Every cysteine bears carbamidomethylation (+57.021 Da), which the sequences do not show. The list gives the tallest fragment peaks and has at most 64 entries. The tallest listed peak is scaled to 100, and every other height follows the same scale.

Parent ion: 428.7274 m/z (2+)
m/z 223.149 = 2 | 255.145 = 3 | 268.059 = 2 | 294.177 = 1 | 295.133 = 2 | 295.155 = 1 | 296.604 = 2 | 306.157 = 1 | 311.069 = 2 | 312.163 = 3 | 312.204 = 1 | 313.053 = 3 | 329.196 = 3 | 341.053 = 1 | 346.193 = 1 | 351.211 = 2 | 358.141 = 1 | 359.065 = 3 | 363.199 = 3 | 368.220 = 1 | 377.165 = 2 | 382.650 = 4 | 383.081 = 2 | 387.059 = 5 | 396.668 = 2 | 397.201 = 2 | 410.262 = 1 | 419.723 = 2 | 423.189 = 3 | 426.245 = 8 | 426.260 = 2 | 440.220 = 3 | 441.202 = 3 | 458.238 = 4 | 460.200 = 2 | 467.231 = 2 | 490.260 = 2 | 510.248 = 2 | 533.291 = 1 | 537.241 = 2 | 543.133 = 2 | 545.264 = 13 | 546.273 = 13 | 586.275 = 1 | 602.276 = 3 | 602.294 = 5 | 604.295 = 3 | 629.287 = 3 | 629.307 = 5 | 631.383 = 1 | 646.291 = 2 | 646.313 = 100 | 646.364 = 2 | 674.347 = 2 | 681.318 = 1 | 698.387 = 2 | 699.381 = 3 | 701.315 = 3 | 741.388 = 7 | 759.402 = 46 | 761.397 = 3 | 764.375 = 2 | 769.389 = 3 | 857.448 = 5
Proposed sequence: PLTSEGPR
How sure: almost certain, 99%
Next best: n/a
Chemical formula: C36H61N11O13; Monoisotopic mass: 855.4450 Da; Precursor mass error: -5.6 ppm; Share of listed intensity explained: 59%; Cleavages seen: 5 of 7; Source protein: TonB1 protein (tonB1, A0A0H3C912); Protein's organism: Caulobacter vibrioides; Observed mass: 855.440 Da; Termini: one end was not made by the enzyme
Labelled peaks:
m/z 255.145: y2-NH3+
m/z 294.177: b3-H2O+
m/z 312.163: y3-NH3+
m/z 329.196: y3+
m/z 419.723: precursor-H2O++
m/z 440.220: y4-H2O+
m/z 441.202: y4-NH3+
m/z 458.238: y4+
m/z 510.248: b5-H2O+
m/z 545.264: y5+
m/z 629.287: y6-NH3+
m/z 646.313: y6+
m/z 741.388: y7-H2O+
m/z 759.402: y7+

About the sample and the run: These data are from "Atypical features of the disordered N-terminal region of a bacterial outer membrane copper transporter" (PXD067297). The origin of the sample is Caulobacter vibrioides NA1000. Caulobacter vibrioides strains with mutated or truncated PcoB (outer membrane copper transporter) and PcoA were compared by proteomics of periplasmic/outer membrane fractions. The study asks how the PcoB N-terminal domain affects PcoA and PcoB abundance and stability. Sample details: strain: NA1000; medium: PYE. Digestion: trypsin. These spectra were measured on timsTOF Pro.